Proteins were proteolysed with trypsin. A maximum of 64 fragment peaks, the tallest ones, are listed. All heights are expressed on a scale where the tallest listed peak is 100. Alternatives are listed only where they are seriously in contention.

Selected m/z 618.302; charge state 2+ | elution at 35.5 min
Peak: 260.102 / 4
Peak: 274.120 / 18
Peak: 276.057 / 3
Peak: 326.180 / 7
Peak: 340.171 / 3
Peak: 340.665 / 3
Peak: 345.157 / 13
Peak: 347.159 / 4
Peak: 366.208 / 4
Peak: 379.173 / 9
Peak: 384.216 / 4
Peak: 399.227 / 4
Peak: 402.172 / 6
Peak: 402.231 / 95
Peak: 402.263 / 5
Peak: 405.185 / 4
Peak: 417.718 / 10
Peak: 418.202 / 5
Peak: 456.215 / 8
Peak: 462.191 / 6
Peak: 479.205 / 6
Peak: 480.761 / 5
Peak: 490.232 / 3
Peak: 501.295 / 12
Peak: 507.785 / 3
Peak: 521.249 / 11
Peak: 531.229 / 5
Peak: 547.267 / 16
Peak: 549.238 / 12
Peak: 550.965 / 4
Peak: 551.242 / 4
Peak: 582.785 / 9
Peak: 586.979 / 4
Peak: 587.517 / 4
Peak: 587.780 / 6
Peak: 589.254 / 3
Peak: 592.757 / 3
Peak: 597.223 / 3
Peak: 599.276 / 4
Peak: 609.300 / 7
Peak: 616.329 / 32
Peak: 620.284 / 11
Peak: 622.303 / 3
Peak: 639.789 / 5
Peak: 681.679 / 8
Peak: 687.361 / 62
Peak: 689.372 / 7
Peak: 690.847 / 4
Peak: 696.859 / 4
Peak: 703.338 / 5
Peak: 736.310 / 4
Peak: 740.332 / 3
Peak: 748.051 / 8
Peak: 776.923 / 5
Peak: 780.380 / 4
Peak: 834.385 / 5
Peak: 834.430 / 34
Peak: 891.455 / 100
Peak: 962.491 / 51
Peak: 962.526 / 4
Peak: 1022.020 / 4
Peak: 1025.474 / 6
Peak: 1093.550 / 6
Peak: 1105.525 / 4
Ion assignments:
- internal-MAG, 260.102
- b3+, 274.120
- b4+, 345.157
- y4-H2O+, 384.216
- b5+, 402.172
- y4+, 402.231
- y8++, 417.718
- y5+, 501.295
- a6+, 521.249
- b6-H2O+, 531.229
- y11++, 547.267
- b6+, 549.238
- y12++, 582.785
- prec-H2O++, 609.300
- y6+, 616.329
- b7+, 620.284
- y7+, 687.361
- b9+, 834.385
- y8+, 834.430
- y9+, 891.455
- y10+, 962.491
Call: AAMAGFADVPGTK (confident, 99%)
Modified residues: none
Molecular formula: C54H86N14O17S
Calculated mass: 1234.6016 Da
Share of listed intensity explained: 72%
Cleavages seen: 9 of 12
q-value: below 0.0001
Neutral mass: 1234.589 Da